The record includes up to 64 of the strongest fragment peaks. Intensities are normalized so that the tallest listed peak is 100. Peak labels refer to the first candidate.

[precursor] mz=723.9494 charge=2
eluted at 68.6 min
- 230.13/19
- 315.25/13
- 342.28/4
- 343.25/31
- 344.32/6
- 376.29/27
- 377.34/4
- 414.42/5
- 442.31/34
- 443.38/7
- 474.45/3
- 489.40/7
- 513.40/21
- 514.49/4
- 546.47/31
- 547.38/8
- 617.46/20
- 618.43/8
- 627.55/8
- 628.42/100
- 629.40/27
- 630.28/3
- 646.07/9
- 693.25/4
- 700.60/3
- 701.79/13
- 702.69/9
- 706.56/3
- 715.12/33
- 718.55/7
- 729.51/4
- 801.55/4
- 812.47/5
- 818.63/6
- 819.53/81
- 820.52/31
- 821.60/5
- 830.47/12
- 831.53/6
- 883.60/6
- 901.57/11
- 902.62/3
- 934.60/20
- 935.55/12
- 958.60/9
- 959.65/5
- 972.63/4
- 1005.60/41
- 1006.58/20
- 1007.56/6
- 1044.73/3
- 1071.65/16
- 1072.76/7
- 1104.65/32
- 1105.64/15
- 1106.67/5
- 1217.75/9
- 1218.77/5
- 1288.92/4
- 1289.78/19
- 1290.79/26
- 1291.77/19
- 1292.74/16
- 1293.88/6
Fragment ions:
* 376.29 = y1 +K(tmt)
* 489.40 = y2 +L
* 546.47 = y3 +G
* 617.46 = y4 +A
* 718.55 = y5 +T
* 819.53 = y6 +T
* 934.60 = y7 +D
* 1005.60 = y8 +A
* 1104.65 = y9 +V
* 343.25 = b1 +(tmt)-L
* 442.31 = b2 +V
* 513.40 = b3 +A
* 628.42 = b4 +D
* 729.51 = b5 +T
* 830.47 = b6 +T
* 901.57 = b7 +A
* 958.60 = b8 +G
* 1071.65 = b9 +L
* 700.60 = y5-18
* 801.55 = y6-18
* 812.47 = b6-18
* 883.60 = b7-18
* 315.25 = a1
* 414.42 = a2
* 715.12 = precursor-18(2+)
* 377.34 = y1 M+1
* 443.38 = b2 M+1
* 514.49 = b3 M+1
* 547.38 = y3 M+1
* 618.43 = y4 M+1
* 629.40 = b4 M+1
* 820.52 = y6 M+1
* 831.53 = b6 M+1
* 902.62 = b7 M+1
* 935.55 = y7 M+1
* 959.65 = b8 M+1
* 1006.58 = y8 M+1
* 1072.76 = b9 M+1
* 1105.64 = y9 M+1
Call: (tmt)-LVADTTAGLK(tmt)
How sure: 0.99
Mods: a TMT 6/10/11-plex tag on the N-terminus and a TMT 6/10/11-plex tag on K10 | Calculated monoisotopic mass: 1445.8859 Da | Mass error: -1.2 ppm | From protein: Serine--glyoxylate transaminase (Synpcc7942_0191, Q31RU6) | Organism: Synechococcus elongatus | Measured neutral mass: 1445.884 Da | Residues the ladder does not order: none

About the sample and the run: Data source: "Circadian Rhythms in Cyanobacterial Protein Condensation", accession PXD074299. Sample origin: Synechococcus elongatus PCC 7942 = FACHB-805. The sample: strain: PCC 7942; time: dusk; extract: insoluble pellet fraction. The enzyme used for digestion was trypsin. How were the spectra acquired? On Orbitrap Fusion Lumos, using CID. Fragment m/z values are accurate only to about 0.5.